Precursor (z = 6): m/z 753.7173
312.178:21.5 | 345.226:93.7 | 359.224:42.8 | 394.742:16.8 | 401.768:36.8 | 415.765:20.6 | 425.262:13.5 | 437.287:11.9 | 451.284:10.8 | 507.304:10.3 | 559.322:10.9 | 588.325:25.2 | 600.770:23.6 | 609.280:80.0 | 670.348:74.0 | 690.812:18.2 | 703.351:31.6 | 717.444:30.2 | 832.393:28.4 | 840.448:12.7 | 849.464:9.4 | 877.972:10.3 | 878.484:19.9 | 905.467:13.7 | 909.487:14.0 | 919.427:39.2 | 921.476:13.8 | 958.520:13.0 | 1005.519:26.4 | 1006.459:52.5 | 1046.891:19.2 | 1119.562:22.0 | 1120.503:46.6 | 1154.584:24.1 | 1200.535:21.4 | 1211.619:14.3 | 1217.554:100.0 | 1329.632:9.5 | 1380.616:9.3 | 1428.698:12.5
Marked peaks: y2 at 312.18 | b7 2+ at 359.22 | b8 2+ at 415.77 | y3 at 425.26 | b9 2+ at 451.28 | b11 2+ at 559.32 | y4 at 588.33 | y10-NH3 2+ at 600.77 | y10 2+ at 609.28 | y11 2+ at 690.81 | y5 at 703.35 | b7 at 717.44 | y6 at 832.39 | y7 at 919.43 | y8 at 1006.46 | y9 at 1120.50 | y10-NH3 at 1200.54 | y10 at 1217.55 | y11 at 1380.62
Interpretation: HGKAPILIATDVASRGLDVEDVKFVINYDYPNSSEDYIHR
Chance of being right: 90%
Mods: none; Error: -1.4 ppm; Matched intensity: 57%; Bonds covered: 14 of 39; Organism: Mus musculus; Precursor neutral mass: 4516.260 Da; Residues whose order the peaks leave open: H1-L7, T10-D11, V12-D29, H39-R40

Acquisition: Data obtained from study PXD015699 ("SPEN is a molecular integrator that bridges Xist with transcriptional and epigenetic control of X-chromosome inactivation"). Sample species: Mus musculus. The sample: material: nuclear extract; extract: GFP-trap immunoprecipitate. The protein sample was treated with trypsin for digestion. Data were collected with HCD fragmentation on Q Exactive HF-X.